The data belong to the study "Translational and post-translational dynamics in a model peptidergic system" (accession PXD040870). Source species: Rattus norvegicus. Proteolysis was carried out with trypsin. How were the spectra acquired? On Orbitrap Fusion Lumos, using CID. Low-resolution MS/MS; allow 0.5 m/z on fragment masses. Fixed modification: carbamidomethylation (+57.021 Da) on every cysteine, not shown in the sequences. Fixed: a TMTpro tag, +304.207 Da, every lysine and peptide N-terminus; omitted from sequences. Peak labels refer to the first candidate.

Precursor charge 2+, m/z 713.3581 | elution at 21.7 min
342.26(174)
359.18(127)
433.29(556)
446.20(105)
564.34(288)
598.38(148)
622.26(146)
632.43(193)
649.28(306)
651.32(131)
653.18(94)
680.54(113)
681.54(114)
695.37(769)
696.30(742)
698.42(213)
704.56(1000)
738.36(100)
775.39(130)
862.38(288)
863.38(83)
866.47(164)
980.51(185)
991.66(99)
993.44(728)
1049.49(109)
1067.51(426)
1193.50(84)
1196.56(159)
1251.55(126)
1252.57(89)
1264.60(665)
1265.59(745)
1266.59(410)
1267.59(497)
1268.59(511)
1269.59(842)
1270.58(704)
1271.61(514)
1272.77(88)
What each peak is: y3-NH3+ 342.26, y3+ 359.18, b1+ 433.29, y4+ 446.20, b2+ 564.34, b3+ 651.32, precursor-H2O++ 704.56, b4+ 738.36, y7+ 775.39, y8+ 862.38, y8+ M+1 863.38, b5+ 866.47, b6+ 980.51, y9+ 993.44, b7-H2O+ 1049.49, b7+ 1067.51, b9+ 1251.55, b9+ M+1 1252.57
Best match: QMSSQNSPSR [confident]
Mods: only the fixed ones
Chemical formula: C50[13C]7H97N17[15N]2O21S
Calculated monoisotopic mass: 1424.7003 Da
Precursor mass error: +1.0 ppm
Cleavages seen: 8 of 9
Precursor neutral mass: 1424.702 Da
Stretches of unproven order: P8-S9